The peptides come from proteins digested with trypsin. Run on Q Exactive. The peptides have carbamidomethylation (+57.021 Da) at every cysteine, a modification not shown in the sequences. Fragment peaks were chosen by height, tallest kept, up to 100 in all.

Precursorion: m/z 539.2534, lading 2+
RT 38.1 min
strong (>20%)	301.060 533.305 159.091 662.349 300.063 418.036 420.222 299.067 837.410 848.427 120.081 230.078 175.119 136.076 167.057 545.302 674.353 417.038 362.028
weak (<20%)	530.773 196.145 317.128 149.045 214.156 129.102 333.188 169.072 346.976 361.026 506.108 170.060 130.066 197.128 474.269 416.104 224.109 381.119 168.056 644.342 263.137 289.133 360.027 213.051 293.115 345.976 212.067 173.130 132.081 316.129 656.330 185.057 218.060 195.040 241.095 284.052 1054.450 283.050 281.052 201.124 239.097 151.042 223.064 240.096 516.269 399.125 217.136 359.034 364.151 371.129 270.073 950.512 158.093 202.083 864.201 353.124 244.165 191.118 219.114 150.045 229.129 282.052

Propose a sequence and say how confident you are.
DNWELSSAR - 0.99

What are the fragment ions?
y1 at 175.119, y3 at 333.188, y4 at 420.222, y5 at 533.305, y6 at 662.349, y7 at 848.427, b2 at 230.078, y1-NH3 at 158.093, y2-NH3 at 229.129, y6-H2O at 644.342, b2-H2O at 212.067, b2-NH3 at 213.051, a2 at 202.083, W immonium at 159.091
Probable second peptide in the scan: QLYEAALDR [z=2] - y4 at 474.269, y5 at 545.302, y6 at 674.353, y7 at 837.410